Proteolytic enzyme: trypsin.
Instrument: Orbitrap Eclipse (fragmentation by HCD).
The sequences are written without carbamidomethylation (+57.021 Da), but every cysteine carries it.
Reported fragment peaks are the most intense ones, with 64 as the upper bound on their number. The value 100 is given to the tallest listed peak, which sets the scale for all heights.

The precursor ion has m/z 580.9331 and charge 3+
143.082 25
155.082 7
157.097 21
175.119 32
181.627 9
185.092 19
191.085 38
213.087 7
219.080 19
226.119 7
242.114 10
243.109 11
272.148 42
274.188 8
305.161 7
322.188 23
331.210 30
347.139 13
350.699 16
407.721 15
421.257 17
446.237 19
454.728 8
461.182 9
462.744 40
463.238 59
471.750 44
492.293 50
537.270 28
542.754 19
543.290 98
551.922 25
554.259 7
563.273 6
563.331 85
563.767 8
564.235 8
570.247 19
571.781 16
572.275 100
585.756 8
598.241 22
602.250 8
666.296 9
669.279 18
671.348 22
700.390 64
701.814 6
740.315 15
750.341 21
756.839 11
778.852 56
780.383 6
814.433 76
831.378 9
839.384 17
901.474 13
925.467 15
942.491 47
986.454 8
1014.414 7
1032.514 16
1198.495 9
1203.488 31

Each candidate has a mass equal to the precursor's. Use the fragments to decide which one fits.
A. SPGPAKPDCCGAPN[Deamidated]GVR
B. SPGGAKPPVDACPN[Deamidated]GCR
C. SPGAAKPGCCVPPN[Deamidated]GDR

Result: A, SPGPAKPDCCGAPN[Deamidated]GVR.

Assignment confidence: very high, 99%
Assignments:
157.097  a2
175.119  y1
185.092  b2
226.119  internal GPA
242.114  b3
272.148  y5(2+)
274.188  y2
331.210  y3
446.237  y4
543.290  y5
551.922  y16(3+)
564.235  b11(2+)
602.250  y11(2+)
666.296  y12(2+)
671.348  y7
701.814  y13(2+)
750.341  y14(2+)
778.852  y15(2+)
831.378  y8
1198.495  b12
1203.488  y11